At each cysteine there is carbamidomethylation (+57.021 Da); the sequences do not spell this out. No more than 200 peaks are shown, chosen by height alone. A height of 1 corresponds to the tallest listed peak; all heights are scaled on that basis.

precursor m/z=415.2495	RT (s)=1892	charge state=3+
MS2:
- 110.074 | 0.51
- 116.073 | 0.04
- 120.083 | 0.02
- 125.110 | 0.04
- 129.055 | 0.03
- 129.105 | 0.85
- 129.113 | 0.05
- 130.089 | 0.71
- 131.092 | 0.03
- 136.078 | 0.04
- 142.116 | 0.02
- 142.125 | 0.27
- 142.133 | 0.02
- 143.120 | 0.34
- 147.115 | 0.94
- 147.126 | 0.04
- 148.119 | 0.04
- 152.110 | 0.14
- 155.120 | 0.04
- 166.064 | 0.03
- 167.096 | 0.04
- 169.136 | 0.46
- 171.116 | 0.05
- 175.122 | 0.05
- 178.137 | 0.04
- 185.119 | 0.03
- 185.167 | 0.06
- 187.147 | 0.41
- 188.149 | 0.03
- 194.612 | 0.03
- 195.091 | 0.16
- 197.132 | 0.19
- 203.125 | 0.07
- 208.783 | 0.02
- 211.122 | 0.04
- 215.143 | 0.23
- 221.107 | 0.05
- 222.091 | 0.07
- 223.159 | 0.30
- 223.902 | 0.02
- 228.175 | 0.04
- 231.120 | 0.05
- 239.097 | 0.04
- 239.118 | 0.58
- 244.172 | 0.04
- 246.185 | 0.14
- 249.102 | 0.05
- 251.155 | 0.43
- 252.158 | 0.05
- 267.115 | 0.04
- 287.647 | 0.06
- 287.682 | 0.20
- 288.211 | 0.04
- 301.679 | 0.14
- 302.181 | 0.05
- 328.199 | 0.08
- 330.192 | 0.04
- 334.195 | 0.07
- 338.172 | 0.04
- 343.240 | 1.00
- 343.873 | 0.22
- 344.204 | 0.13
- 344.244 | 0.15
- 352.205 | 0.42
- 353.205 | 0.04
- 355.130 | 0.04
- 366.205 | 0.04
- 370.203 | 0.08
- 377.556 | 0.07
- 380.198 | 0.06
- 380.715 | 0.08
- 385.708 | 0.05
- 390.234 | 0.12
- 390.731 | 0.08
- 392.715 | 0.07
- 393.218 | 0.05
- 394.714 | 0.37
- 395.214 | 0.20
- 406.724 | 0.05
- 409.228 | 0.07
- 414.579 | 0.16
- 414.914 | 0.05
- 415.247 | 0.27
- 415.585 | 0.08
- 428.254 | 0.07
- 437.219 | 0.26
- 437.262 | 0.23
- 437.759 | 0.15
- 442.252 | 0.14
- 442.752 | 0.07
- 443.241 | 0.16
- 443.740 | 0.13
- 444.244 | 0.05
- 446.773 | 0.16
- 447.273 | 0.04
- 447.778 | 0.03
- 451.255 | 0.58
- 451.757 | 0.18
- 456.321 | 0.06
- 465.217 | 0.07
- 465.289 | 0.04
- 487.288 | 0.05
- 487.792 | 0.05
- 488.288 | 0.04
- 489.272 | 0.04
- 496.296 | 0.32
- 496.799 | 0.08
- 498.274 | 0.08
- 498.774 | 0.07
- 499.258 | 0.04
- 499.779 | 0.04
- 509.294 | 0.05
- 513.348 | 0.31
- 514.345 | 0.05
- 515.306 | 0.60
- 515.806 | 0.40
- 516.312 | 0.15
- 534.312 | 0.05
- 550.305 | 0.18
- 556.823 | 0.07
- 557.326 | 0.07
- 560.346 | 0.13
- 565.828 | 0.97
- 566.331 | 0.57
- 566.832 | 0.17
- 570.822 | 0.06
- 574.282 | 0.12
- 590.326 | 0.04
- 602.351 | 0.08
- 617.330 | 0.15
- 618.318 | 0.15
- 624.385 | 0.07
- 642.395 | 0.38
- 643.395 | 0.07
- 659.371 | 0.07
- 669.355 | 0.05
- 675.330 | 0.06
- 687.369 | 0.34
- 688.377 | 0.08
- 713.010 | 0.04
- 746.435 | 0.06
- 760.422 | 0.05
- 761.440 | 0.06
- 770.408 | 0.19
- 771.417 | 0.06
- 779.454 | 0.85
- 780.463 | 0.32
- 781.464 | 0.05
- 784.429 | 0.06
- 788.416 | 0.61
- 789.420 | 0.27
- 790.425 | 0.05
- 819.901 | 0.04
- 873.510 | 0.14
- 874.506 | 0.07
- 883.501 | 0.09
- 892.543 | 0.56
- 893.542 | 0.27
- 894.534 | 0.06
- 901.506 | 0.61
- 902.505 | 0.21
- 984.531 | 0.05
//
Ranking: {"LTHLHEGLPVK": "fairly confident"}
Precursor neutral mass: 1242.727 Da
Order not shown by the fragments: none
Fragment annotation: imm H at 110.074; y1-H2O at 129.105; y1-NH3 at 130.089; y1-NH3 iso1 at 131.092; int GL-CO at 143.120; y1 at 147.115; y1 iso1 at 148.119; int GL at 171.116; a2 at 187.147; a2 iso1 at 188.149; b2-H2O at 197.132; int TH-CO at 211.122; b2 at 215.143; int TH-H2O at 221.107; int HL-CO at 223.159; y2-H2O at 228.175; int TH at 239.118; y2 at 246.185; int HE-H2O at 249.102; int HL at 251.155; int HL iso1 at 252.158; int HE at 267.115; b5²⁺ at 301.679; b5²⁺ iso1 at 302.181; b3-H2O at 334.195; y3 at 343.240; y9³⁺ at 343.873; y9³⁺ iso1 at 344.204; y3 iso1 at 344.244; b3 at 352.205; b3 iso1 at 353.205; b6²⁺ at 366.205; y10³⁺ at 377.556; int LHE at 380.198; b7-H2O²⁺ at 385.708; y7²⁺ at 390.234; y7²⁺ iso1 at 390.731; b7²⁺ at 394.714; b7²⁺ iso1 at 395.214; precursor³⁺ at 415.247; precursor³⁺ iso1 at 415.585; int LHEG at 437.219; b8-H2O²⁺ at 442.252; b8-H2O²⁺ iso1 at 442.752; y8²⁺ at 446.773; y8²⁺ iso1 at 447.273; y8²⁺ iso2 at 447.778; b8²⁺ at 451.255; b8²⁺ iso1 at 451.757; y4 at 456.321; b4 at 465.289; y5 at 513.348; y9²⁺ at 515.306; y9²⁺ iso1 at 515.806; y9²⁺ iso2 at 516.312; y10-H2O²⁺ at 556.823; y10-H2O²⁺ iso1 at 557.326; y10²⁺ at 565.828; y10²⁺ iso1 at 566.331; y10²⁺ iso2 at 566.832; b5 at 602.351; y6-H2O at 624.385; y6 at 642.395; y6 iso1 at 643.395; a7 at 760.422; y7-H2O at 761.440; b7-H2O at 770.408; b7-H2O iso1 at 771.417; y7 at 779.454; y7 iso1 at 780.463; y7 iso2 at 781.464; b7 at 788.416; b7 iso1 at 789.420; b7 iso2 at 790.425; a8 at 873.510; a8 iso1 at 874.506; b8-H2O at 883.501; y8 at 892.543; y8 iso1 at 893.542; b8 at 901.506; b8 iso1 at 902.505

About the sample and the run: The sample comes from Homo sapiens. Precursors were fragmented using HCD.